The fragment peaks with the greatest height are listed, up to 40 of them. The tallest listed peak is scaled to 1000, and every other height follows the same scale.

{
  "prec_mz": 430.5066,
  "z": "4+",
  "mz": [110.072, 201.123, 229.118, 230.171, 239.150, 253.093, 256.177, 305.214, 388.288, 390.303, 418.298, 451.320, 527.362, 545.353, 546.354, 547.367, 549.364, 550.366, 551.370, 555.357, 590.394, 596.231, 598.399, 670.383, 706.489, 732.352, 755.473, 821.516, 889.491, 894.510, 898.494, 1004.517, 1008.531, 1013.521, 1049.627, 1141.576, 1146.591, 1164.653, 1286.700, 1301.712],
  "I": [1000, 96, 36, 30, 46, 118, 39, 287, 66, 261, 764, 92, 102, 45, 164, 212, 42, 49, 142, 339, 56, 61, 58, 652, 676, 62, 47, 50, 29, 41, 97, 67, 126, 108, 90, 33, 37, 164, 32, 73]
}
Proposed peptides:
1. [TMTpro]-IHDIDDVRK[TMTpro] (99%)
Theoretical neutral mass: 1717.9972 Da
Precursor error: +0.0 ppm
Backbone bonds with an ion: 6 of 8
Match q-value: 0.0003
From protein: inorganic diphosphatase (LOC103063228, A0A9F5N745)
Location: 172-180
Taxon: Python bivittatus
Stretches of unproven order: I4-D5, V7-R8
Interpreted peaks:
m/z 110.072: imm H
m/z 418.298: b1
m/z 706.489: y3
m/z 670.383: b3
m/z 555.357: b2
m/z 305.214: tag ion
m/z 390.303: a1
m/z 1164.653: y7
m/z 253.093: internal HD
m/z 1013.521: b6
m/z 527.362: a2
m/z 898.494: b5
m/z 201.123: internal DI-CO
m/z 451.320: y1
m/z 1049.627: y6
m/z 1301.712: y8
m/z 590.394: y2-NH3
m/z 821.516: y4
m/z 256.177: internal VR
m/z 229.118: internal DI

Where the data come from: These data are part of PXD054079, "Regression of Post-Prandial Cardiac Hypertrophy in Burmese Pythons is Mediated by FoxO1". Species: Python bivittatus. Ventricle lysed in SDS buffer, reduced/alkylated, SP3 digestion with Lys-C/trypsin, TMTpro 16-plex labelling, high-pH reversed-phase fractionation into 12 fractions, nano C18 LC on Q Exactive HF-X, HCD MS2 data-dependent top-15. Sample conditions: material: heart ventricle tissue; mixed: pooled feeding timepoints (TMT multiplex). Proteins were subjected to digestion with trypsin. The mass spectrometer used for acquisition was Q Exactive HF-X. Charge deconvolution was applied to those fragments whose charge was readable.